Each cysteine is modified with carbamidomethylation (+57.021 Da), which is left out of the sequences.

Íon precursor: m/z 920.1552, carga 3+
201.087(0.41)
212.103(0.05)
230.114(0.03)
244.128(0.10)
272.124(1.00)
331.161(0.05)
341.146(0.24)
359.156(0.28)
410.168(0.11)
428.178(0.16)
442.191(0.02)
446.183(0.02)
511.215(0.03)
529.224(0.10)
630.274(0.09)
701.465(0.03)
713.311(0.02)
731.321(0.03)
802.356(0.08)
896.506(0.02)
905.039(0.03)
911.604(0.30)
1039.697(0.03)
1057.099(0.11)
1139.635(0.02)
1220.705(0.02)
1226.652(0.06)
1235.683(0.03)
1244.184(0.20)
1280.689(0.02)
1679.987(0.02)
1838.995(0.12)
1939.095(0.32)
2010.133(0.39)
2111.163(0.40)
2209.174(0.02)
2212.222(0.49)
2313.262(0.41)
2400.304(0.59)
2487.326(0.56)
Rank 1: [Acetyl]-SAASSTTTAMQQQQQQKPIRVLVSK, probability 0.99
Mods: acetylation on the N-terminus
Chemical formula: C115H200N36O40S
Theoretical neutral mass: 2757.4443 Da
Precursor mass error: -0.2 ppm
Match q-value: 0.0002
Neutral mass: 2757.444 Da
Residues whose order the peaks leave open: S1-A2, M10-Q11, P18-I19, R20-K25
Peaks accounted for:
  701.465 y6
  911.604 y8
  1039.697 y9
  1679.987 y14
  1939.095 y16
  2010.133 y17
  2111.163 y18
  2212.222 y19
  2313.262 y20
  2400.304 y21
  2487.326 y22
  1244.184 y22 2+
  201.087 b2
  272.124 b3
  359.156 b4
  446.183 b5
  341.146 b4-H2O
  428.178 b5-H2O
  529.224 b6-H2O
  630.274 b7-H2O
  731.321 b8-H2O
  802.356 b9-H2O
  244.128 a3
  331.161 a4
  212.103 internal-AAS-H2O
  230.114 internal-AAS

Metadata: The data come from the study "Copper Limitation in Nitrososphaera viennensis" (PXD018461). Organism: Nitrososphaera viennensis EN76. The sample: strain: EN76; material: cells; treatment: copper limitation (TETA chelator); time: 13 days; extract: TRIzol protein extract. Digestion of the proteins employed trypsin. The experiment used Q Exactive Plus as its mass spectrometer. Charge deconvolution was applied to those fragments whose charge was readable.